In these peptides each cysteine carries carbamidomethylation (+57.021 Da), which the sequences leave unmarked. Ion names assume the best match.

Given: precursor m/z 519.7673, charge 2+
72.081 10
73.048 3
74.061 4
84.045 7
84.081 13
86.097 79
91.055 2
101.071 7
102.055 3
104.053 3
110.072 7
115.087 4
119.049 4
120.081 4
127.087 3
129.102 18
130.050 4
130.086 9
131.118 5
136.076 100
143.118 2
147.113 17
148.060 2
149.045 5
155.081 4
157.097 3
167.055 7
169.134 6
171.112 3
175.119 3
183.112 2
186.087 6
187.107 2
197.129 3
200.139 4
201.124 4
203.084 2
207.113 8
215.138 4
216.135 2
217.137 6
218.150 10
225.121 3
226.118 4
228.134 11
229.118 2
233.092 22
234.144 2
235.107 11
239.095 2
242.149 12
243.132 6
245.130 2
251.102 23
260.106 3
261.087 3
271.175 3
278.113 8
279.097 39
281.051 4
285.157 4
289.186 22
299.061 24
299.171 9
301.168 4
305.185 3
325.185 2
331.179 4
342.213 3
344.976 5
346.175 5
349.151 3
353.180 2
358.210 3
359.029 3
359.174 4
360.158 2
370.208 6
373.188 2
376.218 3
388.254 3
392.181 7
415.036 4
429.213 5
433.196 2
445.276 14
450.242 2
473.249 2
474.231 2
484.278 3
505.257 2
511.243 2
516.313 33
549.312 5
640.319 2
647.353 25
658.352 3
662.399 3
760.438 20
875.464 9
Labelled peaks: 136.076 -> imm Y, 86.097 -> imm L/I, 279.097 -> b2+, 516.313 -> y6+, 647.353 -> y7+, 251.102 -> a2+, 289.186 -> y3+, 760.438 -> y8+, 129.102 -> y1-H2O+, 147.113 -> y1+, 445.276 -> y5+, 84.081 -> imm K-NH3, 242.149 -> internal VAA, 228.134 -> internal AGV, 218.150 -> y2+, 72.081 -> imm V, 299.171 -> internal AGVA, 875.464 -> y9+, 130.086 -> y1-NH3+, 392.181 -> b3+, 217.137 -> internal LM-CO, 201.124 -> y2-NH3+, 200.139 -> y2-H2O+, 359.174 -> internal MAGV, 171.112 -> internal VA, 104.053 -> imm M, 388.254 -> y4+, 157.097 -> internal GV, 261.087 -> b2-H2O+, 271.175 -> y3-H2O+, 260.106 -> internal MAG, 245.130 -> internal LM, 360.158 -> internal N[Deamidated]LM, 373.188 -> internal LMAG, 229.118 -> internal N[Deamidated]L, 143.118 -> internal VA-CO, 203.084 -> internal MA
Candidates, best first:
1) YN[Deamidated]LMAGVAAK | 0.99
Monoisotopic mass: 1037.5216 Da
Mass error: -1.5 ppm
Share of listed intensity explained: 65%
Backbone bonds with an ion: 9 of 9
Stretches of unproven order: none

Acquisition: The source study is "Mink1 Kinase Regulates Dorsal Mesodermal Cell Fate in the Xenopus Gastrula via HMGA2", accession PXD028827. The sample comes from Xenopus tropicalis. The sample: material: whole embryo lysate, soluble fraction; genotype: mink1 crispant; treatment: Cas9 with mink1 sgRNA injection; time: stage 10. Recorded on LTQ Orbitrap Elite.